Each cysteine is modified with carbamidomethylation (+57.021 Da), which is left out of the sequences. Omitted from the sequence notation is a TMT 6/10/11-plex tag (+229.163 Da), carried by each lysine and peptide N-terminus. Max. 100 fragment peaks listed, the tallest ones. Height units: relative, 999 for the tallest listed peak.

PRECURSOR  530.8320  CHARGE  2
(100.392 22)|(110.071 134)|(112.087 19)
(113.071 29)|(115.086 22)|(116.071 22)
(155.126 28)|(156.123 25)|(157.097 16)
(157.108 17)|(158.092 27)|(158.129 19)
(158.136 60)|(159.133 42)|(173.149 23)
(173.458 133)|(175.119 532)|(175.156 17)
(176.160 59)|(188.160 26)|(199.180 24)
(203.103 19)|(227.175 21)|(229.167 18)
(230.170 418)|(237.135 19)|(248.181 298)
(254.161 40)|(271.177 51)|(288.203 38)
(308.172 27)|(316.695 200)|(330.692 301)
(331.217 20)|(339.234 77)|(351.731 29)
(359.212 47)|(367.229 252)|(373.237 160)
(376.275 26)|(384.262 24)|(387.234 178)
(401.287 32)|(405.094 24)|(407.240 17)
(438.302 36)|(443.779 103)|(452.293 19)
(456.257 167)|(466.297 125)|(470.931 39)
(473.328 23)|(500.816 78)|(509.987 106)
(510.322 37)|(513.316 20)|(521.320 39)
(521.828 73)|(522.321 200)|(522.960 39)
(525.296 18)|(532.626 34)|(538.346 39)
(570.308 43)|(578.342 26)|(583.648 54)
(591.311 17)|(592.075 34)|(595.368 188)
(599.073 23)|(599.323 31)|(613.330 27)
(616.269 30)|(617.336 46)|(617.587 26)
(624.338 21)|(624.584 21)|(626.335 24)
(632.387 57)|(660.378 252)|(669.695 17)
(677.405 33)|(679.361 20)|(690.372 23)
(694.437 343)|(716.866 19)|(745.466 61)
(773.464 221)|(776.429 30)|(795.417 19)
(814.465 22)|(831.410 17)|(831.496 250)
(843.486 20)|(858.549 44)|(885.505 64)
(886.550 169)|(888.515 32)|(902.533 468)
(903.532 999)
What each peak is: 175.119 y1 +R, 288.203 y2 +L, 401.287 y3 +L, 538.346 y4 +H, 595.368 y5 +G, 694.437 y6 +V, 367.229 b1 +H, 466.297 b2 +V, 660.378 b4 +GH, 330.692 b4^2, 773.464 b5 +L, 387.234 b5^2, 886.550 b6 +L, 443.779 b6^2, 157.108 y1-H2O, 158.092 y1-NH3, 271.177 y2-NH3, 384.262 y3-NH3, 521.320 y4-NH3, 578.342 y5-NH3, 677.405 y6-NH3, 339.234 a1, 438.302 a2, 632.387 a4, 745.466 a5, 858.549 a6, 521.828 precursor-H2O^2, 522.321 precursor-NH3^2, 157.097 int(VG), 199.180 int(LL-CO), 227.175 int(LL), 308.172 int(GHL), 407.240 int(VGHL), 110.071 imm. H, 112.087 imm. R-NH3, 230.170 whole tag
Proposed sequence: HVGHLLR
Estimated probability: 0.99
PTMs: only the fixed ones
Theoretical neutral mass: 1059.6504 Da
Precursor error: -0.9 ppm
Cleavages seen: 6 of 6
Stretches of unproven order: none

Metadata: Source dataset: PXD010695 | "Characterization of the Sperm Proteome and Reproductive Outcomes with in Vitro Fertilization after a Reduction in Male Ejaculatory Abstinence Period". The sample was prepared from Homo sapiens. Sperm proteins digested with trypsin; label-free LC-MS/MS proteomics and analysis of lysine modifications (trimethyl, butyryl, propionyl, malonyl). Experimental condition: material: sperm from semen; clinical group: normal. Digestion was done with trypsin. Tandem mass spectra were obtained on Orbitrap Fusion by means of HCD fragmentation.